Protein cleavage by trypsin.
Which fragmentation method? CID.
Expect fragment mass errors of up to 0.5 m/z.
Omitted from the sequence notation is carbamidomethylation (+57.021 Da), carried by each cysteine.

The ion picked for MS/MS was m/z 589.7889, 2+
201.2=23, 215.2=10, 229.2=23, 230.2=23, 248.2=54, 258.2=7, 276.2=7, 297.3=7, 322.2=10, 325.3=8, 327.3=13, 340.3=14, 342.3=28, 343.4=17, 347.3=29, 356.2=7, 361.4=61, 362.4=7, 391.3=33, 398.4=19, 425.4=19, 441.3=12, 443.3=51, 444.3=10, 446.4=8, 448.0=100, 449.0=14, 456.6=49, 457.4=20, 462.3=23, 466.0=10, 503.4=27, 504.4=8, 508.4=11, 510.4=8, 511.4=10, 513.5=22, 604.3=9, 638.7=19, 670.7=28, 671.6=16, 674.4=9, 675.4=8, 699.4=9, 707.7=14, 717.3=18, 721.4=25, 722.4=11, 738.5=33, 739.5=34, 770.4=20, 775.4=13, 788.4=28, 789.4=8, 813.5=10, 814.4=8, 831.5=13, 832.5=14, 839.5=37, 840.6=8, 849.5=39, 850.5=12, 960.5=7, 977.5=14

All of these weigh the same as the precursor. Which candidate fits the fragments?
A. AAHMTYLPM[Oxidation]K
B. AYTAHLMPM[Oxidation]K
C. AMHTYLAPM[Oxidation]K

Answer: C
Matched b and y ions by option: 5 for A, 3 for B and 10 for C.

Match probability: 99%
Interpreted peaks: 276.2 = y2-H2O; 322.2 = b3-H2O; 340.3 = b3; 391.3 = y3; 441.3 = b4; 443.3 = b8++; 462.3 = y4; 604.3 = b5; 699.4 = b6-H2O; 717.3 = b6; 738.5 = y6; 770.4 = b7-H2O; 788.4 = b7; 789.4 = b7 M+1; 839.5 = y7; 840.6 = y7 M+1